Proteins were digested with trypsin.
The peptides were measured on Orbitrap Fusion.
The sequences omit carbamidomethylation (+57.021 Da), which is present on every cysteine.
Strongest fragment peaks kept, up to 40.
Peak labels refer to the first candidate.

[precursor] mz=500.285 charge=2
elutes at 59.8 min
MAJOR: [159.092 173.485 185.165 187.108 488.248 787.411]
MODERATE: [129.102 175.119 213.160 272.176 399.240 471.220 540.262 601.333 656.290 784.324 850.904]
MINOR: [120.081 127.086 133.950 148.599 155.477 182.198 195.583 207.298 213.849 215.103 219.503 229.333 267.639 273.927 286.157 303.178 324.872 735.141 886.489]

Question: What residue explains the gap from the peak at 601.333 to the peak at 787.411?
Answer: Observed difference: 186.078. Matching residue: tryptophan (W). Residue mass: 186.079.

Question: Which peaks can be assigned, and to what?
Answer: y1 175.119 | y4 488.248 | y5 601.333 | y6 787.411 | y7 886.489 | b2 213.160 | b3 399.240 | y4-NH3 471.220 | a2 185.165 | VW internal 286.157 | imm W 159.092

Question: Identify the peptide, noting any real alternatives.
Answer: LVWIPSER
Conf.: confident, 99%

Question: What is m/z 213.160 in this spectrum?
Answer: At m/z 213.160: b2, corresponding to the first 2 residues (LV), charge 1+.

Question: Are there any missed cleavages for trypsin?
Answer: No missed sites.

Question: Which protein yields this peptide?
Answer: Myosin-10 (MYH10, P35580), residues 35 to 42.